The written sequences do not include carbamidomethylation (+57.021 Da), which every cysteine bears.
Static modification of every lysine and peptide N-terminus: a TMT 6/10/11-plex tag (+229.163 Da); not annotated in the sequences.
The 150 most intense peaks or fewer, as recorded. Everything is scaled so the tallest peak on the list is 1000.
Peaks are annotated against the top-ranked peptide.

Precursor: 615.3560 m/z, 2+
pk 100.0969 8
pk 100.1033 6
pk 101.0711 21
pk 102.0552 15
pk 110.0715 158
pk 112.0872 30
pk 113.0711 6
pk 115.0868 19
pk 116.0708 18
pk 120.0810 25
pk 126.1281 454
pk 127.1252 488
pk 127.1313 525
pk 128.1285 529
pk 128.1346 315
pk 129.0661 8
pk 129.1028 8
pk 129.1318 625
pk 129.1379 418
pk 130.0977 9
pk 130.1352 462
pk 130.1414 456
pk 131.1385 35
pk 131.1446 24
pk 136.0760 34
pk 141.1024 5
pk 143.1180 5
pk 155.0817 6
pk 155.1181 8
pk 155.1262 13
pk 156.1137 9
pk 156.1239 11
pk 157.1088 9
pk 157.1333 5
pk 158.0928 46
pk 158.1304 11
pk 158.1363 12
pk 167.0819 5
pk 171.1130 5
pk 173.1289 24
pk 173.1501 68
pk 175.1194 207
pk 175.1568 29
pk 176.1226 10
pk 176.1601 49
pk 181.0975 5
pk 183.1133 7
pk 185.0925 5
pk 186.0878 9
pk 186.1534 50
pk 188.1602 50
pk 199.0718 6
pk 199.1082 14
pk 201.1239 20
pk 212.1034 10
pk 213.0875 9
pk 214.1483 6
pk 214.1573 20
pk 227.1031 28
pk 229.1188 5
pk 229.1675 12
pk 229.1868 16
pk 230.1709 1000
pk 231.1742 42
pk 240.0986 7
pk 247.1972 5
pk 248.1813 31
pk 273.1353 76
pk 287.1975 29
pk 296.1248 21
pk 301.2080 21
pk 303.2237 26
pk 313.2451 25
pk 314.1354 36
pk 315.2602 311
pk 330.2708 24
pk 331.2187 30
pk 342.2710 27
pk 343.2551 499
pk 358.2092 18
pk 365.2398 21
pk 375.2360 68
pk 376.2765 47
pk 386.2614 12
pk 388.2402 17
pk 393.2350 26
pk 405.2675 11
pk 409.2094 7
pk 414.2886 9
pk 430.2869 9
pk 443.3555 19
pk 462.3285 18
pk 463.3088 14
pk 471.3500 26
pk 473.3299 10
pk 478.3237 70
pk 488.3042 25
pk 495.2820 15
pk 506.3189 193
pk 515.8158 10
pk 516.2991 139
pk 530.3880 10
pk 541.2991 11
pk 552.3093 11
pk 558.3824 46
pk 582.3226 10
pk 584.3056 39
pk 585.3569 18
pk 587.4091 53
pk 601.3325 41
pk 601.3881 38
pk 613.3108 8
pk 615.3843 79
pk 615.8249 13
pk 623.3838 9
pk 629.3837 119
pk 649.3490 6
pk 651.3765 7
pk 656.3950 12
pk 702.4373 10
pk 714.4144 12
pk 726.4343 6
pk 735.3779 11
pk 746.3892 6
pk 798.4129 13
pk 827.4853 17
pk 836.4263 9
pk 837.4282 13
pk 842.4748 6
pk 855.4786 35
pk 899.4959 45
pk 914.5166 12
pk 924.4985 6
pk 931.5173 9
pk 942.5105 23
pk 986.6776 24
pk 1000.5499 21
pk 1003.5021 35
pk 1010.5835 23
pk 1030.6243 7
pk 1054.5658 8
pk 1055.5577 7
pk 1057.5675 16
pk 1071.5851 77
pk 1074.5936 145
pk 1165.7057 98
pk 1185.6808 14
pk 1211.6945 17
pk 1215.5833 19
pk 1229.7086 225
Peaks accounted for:
mz,ion
175.1194,y1
375.2360,y3
601.3325,y5
714.4144,y6
842.4748,y7
899.4959,y8
331.2187,b1
388.2402,b2
516.2991,b3
629.3837,b4
726.4343,b5
855.4786,b6
942.5105,b7
157.1088,y1-18
158.0928,y1-17
358.2092,y3-17
584.3056,y5-17
924.4985,b7-18
303.2237,a1
488.3042,a3
601.3881,a4
827.4853,a6
914.5166,a7
1229.7086,precursor
101.0711,imm. Q
102.0552,imm. E
112.0872,imm. R-17
230.1709,whole tag
126.1281,tag reporter
127.1252,tag reporter
127.1313,tag reporter
128.1285,tag reporter
128.1346,tag reporter
129.1318,tag reporter
129.1379,tag reporter
130.1352,tag reporter
130.1414,tag reporter
131.1385,tag reporter
131.1446,tag reporter
176.1226,y1 13C
231.1742,whole tag 13C
ID: TGQLPESLR (prob. 99%)
Modified residues: only the fixed ones; Chemical formula: C50[13C]4H93N14[15N]O17; Calculated monoisotopic mass: 1228.6978 Da; Bonds covered: 8 of 8; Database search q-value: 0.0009; Protein match: Eukaryotic translation initiation factor 2-alpha kinase 1 (EIF2AK1, Q9BQI3); Organism: Homo sapiens; Order taken from the database: none

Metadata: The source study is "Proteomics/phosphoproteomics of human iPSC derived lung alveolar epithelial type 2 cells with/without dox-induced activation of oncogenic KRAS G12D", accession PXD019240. Species of origin: Homo sapiens. Experimental condition: strain: iPSC line with NKX2-1 GFP and SFTPC tdTomato reporters; material: iPSC-derived alveolar epithelial type 2 cells; genotype: doxycycline-inducible KRAS G12D in AAVS1; extract: whole proteome; tmt mix: doxycycline vs vehicle. Digestion of the proteins employed trypsin. The measurements were made on Q Exactive HF-X. Fragment peaks have been charge-reduced to 1+ wherever their charge could be determined.